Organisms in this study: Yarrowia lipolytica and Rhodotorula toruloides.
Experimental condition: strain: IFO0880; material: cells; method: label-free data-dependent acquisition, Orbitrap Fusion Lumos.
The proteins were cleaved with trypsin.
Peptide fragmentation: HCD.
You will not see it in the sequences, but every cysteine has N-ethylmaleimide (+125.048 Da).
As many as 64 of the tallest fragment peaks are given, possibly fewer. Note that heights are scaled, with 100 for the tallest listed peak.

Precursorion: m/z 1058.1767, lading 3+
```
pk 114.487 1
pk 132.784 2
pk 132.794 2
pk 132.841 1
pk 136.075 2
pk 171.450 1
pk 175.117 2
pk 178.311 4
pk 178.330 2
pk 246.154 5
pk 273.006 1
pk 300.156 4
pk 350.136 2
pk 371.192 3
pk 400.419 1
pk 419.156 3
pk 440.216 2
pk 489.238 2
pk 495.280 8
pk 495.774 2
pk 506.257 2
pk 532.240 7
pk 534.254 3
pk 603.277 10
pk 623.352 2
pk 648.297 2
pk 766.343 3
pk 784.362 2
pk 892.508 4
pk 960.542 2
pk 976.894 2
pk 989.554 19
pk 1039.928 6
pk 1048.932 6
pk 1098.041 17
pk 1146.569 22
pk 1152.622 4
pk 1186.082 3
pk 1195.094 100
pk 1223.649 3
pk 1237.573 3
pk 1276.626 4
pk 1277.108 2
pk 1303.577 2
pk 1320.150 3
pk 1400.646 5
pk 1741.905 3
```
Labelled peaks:
1195.094  y24++
1146.569  y23++
989.554  y9
1098.041  y22++
603.277  b6-H2O
495.280  y9++
300.156  b3
1276.626  y25++
1152.622  y10
892.508  y8
766.343  b7-H2O
1186.082  y24-H2O++
534.254  b5
371.192  b4
1741.905  y17
1320.150  y26++
1223.649  y11
136.075  Y immonium
623.352  y5
784.362  b7
175.117  y1
Candidate sequences:
1. ADLAYSYPPPPSGDSSSGSLAYPPATPHLTR (confidence 90%)
Mass error: -2.1 ppm
Cleavages seen: 14 of 30